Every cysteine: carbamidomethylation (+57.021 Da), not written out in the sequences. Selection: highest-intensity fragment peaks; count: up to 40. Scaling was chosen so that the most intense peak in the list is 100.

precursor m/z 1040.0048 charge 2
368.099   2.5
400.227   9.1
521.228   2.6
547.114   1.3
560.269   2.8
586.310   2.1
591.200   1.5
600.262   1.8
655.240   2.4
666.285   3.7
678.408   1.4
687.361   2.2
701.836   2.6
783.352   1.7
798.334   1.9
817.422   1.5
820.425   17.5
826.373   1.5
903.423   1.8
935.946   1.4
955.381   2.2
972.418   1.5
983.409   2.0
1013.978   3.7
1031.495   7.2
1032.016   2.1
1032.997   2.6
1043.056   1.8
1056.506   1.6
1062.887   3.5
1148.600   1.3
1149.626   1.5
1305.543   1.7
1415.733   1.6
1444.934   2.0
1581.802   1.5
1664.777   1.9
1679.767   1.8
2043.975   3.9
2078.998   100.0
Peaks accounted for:
y3 +PQR: 400.23
y4 +W: 586.31
y6 +PH: 820.43
y10: 1148.60
b16: 1679.77
precursor-NH3 2+: 1031.50
precursor: 2079.00
Putative peptide: SSQGSQDLQGTGLPHWPQR (tentative, 60%)

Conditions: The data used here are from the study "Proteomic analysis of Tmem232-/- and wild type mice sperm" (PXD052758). The sample material stems from Mus musculus. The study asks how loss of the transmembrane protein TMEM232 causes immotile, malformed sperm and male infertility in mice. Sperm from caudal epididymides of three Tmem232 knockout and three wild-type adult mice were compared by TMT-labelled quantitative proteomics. The sample: material: sperm from caudal epididymis; time: 8 weeks old; multiplexed genotypes: Tmem232 knockout and wild type. The peptides result from digestion with trypsin. The spectra were recorded on timsTOF Pro. Processing: isotope clusters collapsed and converted to charge 1; other peaks left as measured.